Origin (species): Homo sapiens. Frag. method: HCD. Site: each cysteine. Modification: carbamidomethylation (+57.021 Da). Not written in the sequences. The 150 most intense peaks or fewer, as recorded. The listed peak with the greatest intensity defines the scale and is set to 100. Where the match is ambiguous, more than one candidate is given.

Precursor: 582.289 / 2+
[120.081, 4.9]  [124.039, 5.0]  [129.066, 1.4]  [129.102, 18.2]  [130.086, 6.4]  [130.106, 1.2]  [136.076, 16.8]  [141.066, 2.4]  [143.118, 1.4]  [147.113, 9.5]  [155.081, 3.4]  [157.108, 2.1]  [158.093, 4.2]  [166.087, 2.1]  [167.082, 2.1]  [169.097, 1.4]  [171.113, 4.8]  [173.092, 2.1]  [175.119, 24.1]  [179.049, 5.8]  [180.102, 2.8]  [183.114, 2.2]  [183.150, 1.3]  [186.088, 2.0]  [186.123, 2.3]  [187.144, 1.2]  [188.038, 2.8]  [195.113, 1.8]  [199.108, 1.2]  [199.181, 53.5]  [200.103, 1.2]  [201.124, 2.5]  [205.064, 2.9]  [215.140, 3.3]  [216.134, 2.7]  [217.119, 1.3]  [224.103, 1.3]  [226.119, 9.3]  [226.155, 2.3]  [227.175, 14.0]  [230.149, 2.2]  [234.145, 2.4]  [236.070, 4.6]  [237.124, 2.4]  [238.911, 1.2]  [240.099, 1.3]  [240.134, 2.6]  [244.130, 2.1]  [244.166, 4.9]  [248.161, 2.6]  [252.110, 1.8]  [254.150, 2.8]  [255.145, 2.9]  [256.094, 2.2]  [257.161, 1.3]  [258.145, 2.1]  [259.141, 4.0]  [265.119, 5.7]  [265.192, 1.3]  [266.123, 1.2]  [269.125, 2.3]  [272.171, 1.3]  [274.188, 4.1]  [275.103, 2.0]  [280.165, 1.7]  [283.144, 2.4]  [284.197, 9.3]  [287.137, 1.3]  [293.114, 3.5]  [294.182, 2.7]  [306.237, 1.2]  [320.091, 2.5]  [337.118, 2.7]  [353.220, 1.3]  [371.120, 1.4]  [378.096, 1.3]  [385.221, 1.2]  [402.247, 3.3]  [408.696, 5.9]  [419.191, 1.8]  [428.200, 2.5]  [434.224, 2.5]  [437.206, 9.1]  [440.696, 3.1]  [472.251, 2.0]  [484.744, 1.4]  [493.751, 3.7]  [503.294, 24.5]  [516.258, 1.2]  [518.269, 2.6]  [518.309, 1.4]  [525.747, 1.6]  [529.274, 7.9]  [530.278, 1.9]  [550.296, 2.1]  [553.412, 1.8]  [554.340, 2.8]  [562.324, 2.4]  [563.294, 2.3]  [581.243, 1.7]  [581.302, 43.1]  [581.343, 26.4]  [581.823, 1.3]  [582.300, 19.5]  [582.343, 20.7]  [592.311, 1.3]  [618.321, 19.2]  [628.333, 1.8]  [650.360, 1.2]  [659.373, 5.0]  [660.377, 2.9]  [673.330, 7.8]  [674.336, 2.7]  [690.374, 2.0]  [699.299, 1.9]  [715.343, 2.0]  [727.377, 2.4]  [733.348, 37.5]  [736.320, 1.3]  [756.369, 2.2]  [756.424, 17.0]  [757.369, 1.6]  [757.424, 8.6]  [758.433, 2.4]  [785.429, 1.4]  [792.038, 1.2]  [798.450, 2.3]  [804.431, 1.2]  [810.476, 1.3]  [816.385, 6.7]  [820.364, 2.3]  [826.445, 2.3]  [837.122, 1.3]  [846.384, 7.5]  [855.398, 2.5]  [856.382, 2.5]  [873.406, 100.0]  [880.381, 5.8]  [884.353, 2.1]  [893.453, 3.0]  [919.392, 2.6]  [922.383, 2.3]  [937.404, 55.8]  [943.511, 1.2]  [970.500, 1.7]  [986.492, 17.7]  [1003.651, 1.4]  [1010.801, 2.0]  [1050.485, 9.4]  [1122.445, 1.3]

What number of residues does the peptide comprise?
A total of 10 residues.

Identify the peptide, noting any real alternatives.
ILGM(ox)DDTQVR
Estimated probability: 99%

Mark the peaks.
y_1-H2O 157.108, y_1-NH3 158.093, y_1 175.119, a_2 199.181, b_2 227.175, y_2-NH3 257.161, y_2 274.188, b_3 284.197, int. GM(ox)D 320.091, int. M(ox)DD 378.096, y_3-NH3 385.221, y_3 402.247, y_7-CH4SO++ 408.696, y_7++ 440.696, y_9-CH4SO++ 493.751, y_4 503.294, y_9++ 525.747, y_5 618.321, y_6-H2O 715.343, y_6 733.348, y_7-CH4SO 816.385, y_8-CH4SO 873.406, y_7 880.381, y_8-H2O 919.392, y_8 937.404, y_9-CH4SO 986.492, y_9 1050.485